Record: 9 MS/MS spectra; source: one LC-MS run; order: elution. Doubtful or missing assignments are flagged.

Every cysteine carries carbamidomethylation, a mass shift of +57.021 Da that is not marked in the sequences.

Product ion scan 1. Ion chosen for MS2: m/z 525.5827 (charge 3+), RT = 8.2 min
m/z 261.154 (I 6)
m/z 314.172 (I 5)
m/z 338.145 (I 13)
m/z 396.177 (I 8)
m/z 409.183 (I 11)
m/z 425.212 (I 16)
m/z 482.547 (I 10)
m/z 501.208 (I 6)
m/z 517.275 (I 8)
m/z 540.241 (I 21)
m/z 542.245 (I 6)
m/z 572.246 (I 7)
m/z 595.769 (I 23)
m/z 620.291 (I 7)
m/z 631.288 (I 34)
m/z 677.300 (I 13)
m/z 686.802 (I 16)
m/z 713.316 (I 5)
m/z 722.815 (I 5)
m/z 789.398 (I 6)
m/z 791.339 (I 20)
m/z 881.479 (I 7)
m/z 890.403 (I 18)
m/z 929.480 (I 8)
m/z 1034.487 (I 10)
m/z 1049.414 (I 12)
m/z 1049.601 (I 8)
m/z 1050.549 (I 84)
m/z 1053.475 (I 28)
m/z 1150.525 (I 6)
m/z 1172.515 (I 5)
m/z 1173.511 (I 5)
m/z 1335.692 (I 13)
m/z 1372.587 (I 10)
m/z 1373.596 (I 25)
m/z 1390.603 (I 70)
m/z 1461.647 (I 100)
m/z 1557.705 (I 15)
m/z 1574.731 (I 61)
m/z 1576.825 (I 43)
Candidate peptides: {"LAEAHYVNHDYSR": "near certain, 99%"}
Marked peaks: 314.172 (b(3)), 338.145 (int EAH), 396.177 (y(6)++), 409.183 (int AEAH), 425.212 (y(3)), 501.208 (int EAHY), 540.241 (y(4)), 595.769 (y(9)++), 631.288 (y(10)++), 677.300 (y(5)), 686.802 (y(11)-H2O++), 722.815 (y(12)-NH3++), 791.339 (y(6)), 890.403 (y(7)), 1053.475 (y(8)), 1150.525 (b(10)), 1172.515 (y(9)-H2O), 1173.511 (y(9)-NH3), 1372.587 (y(11)-H2O), 1373.596 (y(11)-NH3), 1390.603 (y(11)), 1461.647 (y(12)), 1574.731 (precursor)

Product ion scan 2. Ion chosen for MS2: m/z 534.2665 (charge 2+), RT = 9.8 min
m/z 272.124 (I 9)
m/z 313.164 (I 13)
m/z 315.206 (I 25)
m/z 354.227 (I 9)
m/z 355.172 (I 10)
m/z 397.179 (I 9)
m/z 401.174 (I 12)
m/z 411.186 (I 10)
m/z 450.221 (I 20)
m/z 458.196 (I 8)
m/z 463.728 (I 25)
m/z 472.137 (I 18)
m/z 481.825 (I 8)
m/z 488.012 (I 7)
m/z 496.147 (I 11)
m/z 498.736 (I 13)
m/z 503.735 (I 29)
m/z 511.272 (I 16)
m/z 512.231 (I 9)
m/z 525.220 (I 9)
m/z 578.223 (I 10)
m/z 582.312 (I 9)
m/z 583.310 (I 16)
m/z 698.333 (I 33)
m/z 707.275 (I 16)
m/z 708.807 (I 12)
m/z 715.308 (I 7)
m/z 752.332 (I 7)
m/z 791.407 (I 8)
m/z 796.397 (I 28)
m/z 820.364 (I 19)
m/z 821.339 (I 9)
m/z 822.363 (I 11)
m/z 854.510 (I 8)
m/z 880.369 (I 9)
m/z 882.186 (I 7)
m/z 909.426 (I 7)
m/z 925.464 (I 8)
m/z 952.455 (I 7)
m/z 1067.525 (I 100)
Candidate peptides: {"AAEVDAAHQR": "likely, 70%", "anything else": "long shot, 30%"}
Marked peaks: 272.124 (b(3)), 511.272 (y(4)), 582.312 (y(5)), 796.397 (y(7)), 925.464 (y(8)), 1067.525 (precursor)

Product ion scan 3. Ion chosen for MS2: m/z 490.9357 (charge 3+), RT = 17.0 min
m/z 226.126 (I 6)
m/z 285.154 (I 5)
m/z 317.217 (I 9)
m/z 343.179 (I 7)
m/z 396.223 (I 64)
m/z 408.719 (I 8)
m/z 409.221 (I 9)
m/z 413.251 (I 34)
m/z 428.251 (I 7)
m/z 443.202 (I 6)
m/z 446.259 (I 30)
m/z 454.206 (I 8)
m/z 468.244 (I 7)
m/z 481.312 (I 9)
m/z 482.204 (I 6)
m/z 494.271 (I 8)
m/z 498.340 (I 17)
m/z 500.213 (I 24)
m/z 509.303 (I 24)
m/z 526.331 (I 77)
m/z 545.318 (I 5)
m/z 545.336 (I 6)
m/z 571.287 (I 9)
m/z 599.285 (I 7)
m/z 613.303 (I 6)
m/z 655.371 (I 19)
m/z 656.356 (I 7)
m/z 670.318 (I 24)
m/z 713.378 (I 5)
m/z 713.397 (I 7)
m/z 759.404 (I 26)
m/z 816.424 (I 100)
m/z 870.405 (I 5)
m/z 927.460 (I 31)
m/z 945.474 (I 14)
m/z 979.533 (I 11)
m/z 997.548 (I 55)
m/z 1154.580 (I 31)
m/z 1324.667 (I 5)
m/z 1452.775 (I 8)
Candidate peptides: {"KGINLEGMT(-18.01)VEVAK": "very likely, 85%", "anything else": "long shot, 15%"}
Marked peaks: 285.154 (int GIN), 317.217 (y(3)), 396.223 (b(4)-NH3), 408.719 (y(8)++), 413.251 (b(4)), 428.251 (y(4)-H2O), 446.259 (y(4)), 498.340 (a(5)), 509.303 (b(5)-NH3), 526.331 (b(5)), 545.336 (y(5)), 655.371 (b(6)), 759.404 (y(7)), 816.424 (y(8)), 927.460 (y(9)-H2O), 945.474 (y(9)), 1154.580 (b(11)), 1324.667 (b(13))

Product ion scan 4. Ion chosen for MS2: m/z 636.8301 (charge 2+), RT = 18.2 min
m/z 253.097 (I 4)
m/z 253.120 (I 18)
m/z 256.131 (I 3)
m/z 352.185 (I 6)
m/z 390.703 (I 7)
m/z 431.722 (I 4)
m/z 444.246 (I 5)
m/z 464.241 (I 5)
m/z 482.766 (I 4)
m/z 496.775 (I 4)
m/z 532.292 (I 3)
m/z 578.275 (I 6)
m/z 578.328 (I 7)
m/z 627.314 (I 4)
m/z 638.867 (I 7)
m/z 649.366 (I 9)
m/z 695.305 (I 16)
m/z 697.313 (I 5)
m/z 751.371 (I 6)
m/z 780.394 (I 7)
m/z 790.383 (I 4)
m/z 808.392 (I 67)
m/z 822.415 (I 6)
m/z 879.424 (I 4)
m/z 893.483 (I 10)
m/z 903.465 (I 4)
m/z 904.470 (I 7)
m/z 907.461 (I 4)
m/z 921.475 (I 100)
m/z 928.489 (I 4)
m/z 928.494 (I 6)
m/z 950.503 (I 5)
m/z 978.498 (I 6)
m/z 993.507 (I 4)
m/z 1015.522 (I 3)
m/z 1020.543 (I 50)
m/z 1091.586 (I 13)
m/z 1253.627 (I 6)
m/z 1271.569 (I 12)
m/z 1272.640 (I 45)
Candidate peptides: {"GSQAVHDLIVAY": "very likely, 85%", "anything else": "long shot, 15%"}
Marked peaks: 253.120 (y(2)), 352.185 (y(3)), 695.305 (b(7)), 780.394 (a(8)), 790.383 (b(8)-H2O), 808.392 (b(8)), 893.483 (a(9)), 903.465 (b(9)-H2O), 921.475 (b(9)), 1020.543 (b(10)), 1091.586 (b(11))

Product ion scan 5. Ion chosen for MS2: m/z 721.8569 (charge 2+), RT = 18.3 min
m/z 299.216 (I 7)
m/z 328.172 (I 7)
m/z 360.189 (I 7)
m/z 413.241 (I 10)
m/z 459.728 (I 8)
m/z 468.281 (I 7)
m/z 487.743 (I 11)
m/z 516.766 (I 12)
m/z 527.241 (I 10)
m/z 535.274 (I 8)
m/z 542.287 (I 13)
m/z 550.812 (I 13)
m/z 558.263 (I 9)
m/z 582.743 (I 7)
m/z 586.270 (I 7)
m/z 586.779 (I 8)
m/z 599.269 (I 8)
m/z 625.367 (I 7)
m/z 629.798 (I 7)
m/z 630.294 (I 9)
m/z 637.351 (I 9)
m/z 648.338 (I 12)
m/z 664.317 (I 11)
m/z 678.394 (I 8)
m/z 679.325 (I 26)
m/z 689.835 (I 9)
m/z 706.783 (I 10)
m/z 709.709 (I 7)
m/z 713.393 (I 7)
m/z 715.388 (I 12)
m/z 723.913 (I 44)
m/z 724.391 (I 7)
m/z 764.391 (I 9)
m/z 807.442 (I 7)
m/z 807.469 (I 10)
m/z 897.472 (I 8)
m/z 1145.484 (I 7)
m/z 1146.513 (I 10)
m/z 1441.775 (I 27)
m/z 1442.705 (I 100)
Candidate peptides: {"AILDDHVPFMER": "likely, 70%", "anything else": "long shot, 30%"}
Marked peaks: 413.241 (b(4)), 629.798 (y(10)++), 630.294 (y(10)++ isotope), 679.325 (y(5)), 764.391 (b(7)), 1145.484 (y(9)), 1442.705 (precursor)

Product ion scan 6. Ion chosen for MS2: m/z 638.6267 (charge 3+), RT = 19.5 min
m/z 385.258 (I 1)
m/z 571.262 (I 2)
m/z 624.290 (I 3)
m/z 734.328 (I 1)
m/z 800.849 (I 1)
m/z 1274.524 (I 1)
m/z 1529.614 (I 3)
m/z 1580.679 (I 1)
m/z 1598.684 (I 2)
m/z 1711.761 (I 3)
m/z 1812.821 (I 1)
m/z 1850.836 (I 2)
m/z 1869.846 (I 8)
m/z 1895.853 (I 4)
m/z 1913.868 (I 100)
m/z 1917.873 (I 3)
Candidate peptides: {"TTLMGVNPAYVNDDLPR + a calcium ion in place of two protons (+37.947 Da) (site open)": "toss-up, 40%", "anything else": "toss-up, 60%"}
Marked peaks: 385.258 (y(3)), 571.262 (y(15)+++), 734.328 (y(13)++), 1529.614 (b(14)), 1580.679 (y(14)-H2O), 1598.684 (y(14)), 1711.761 (y(15)), 1812.821 (y(16)), 1913.868 (precursor)

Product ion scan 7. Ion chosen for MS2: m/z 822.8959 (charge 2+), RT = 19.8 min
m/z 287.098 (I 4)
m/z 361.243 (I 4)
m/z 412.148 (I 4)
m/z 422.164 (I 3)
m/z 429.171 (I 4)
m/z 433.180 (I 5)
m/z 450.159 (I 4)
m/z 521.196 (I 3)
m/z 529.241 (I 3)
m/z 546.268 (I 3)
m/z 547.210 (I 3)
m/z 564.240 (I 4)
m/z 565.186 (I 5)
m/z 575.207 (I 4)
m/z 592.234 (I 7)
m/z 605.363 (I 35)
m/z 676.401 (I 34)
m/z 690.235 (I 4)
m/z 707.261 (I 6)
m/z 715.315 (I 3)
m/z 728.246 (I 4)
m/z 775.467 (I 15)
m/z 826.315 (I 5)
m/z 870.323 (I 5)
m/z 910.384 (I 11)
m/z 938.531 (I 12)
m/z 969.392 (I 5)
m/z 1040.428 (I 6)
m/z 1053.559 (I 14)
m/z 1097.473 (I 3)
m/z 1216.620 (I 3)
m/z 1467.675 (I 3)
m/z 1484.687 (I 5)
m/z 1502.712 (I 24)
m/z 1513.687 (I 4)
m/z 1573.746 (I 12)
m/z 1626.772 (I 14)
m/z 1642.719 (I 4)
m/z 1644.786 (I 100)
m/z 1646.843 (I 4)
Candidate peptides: {"AAN(+0.98)GNYDYVAPFTIK": "very likely, 95%"}
Marked peaks: 287.098 (int N(+0.98)GN), 361.243 (y(3)), 412.148 (b(5)-NH3), 429.171 (b(5)), 450.159 (int N(+0.98)GNY), 564.240 (a(6)), 575.207 (b(6)-NH3), 592.234 (b(6)), 605.363 (y(5)), 676.401 (y(6)), 690.235 (b(7)-NH3), 707.261 (b(7)), 775.467 (y(7)), 870.323 (b(8)), 938.531 (y(8)), 969.392 (b(9)), 1040.428 (b(10)), 1053.559 (y(9)), 1216.620 (y(10)), 1484.687 (y(13)-H2O), 1502.712 (y(13)), 1573.746 (y(14)), 1644.786 (precursor)

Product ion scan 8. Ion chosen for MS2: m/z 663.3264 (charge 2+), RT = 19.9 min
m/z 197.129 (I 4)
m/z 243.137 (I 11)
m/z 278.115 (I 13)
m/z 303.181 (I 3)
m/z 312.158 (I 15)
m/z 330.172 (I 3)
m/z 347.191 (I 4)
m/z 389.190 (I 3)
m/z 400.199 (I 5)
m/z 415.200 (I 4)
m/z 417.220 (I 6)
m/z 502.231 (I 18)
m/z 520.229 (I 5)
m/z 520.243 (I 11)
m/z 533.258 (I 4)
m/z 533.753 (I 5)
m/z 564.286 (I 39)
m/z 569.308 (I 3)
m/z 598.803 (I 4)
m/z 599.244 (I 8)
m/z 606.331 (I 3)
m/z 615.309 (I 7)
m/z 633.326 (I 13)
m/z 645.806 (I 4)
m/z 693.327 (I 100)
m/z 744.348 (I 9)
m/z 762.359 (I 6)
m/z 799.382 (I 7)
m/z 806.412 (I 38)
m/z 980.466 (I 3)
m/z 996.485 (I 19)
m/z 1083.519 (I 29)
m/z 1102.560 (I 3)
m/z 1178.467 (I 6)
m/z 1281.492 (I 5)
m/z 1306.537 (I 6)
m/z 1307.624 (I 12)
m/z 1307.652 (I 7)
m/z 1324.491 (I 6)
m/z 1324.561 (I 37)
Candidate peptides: {"ELSW(+3.99)LEFNQR": "very likely, 90%"}
Marked peaks: 243.137 (b(2)), 278.115 (int SW(+3.99)), 303.181 (y(2)), 312.158 (b(3)-H2O), 330.172 (b(3)), 400.199 (y(3)-NH3), 417.220 (y(3)), 502.231 (b(4)-H2O), 520.243 (b(4)), 533.258 (y(8)-H2O++), 533.753 (y(8)-NH3++), 564.286 (y(4)), 598.803 (y(9)++), 615.309 (b(5)-H2O), 633.326 (b(5)), 693.327 (y(5)), 744.348 (b(6)-H2O), 762.359 (b(6)), 806.412 (y(6)), 996.485 (y(7)), 1083.519 (y(8))

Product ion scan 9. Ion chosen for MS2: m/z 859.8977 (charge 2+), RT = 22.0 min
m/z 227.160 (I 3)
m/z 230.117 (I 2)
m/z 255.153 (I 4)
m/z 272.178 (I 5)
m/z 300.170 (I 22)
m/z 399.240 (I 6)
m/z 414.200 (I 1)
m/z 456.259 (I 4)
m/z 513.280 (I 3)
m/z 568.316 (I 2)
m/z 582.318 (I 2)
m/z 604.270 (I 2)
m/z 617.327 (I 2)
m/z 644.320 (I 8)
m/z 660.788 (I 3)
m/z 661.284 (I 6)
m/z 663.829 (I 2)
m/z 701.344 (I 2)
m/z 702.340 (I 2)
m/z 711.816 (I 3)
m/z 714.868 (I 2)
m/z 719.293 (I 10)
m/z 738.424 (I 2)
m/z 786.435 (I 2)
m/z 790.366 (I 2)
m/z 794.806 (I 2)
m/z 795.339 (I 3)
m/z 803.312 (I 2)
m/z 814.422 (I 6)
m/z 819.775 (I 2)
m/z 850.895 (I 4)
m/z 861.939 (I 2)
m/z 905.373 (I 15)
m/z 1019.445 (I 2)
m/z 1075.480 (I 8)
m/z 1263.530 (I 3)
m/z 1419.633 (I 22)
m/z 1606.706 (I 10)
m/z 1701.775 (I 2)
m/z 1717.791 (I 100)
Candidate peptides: {"IWVGGMGIWDDQDAR": "near certain, 99%"}
Marked peaks: 272.178 (a(2)), 300.170 (b(2)), 399.240 (b(3)), 456.259 (b(4)), 513.280 (b(5)), 604.270 (y(5)), 644.320 (b(6)), 660.788 (y(12)++), 701.344 (b(7)), 719.293 (y(6)), 786.435 (a(8)), 814.422 (b(8)), 850.895 (precursor-H2O++), 905.373 (y(7)), 1075.480 (y(9)), 1263.530 (y(11)), 1419.633 (y(13))

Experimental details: The biological source of the sample is Akkermansia muciniphila ATCC BAA-835. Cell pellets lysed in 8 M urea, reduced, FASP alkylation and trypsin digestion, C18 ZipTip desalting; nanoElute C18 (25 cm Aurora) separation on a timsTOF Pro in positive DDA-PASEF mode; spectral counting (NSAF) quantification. Conditions of this sample: strain: ATCC BAA-835; treatment: monoculture; medium: BHI base medium; material: cell pellet; time: 24 h. The protein sample was treated with trypsin for digestion. Acquired on timsTOF Pro.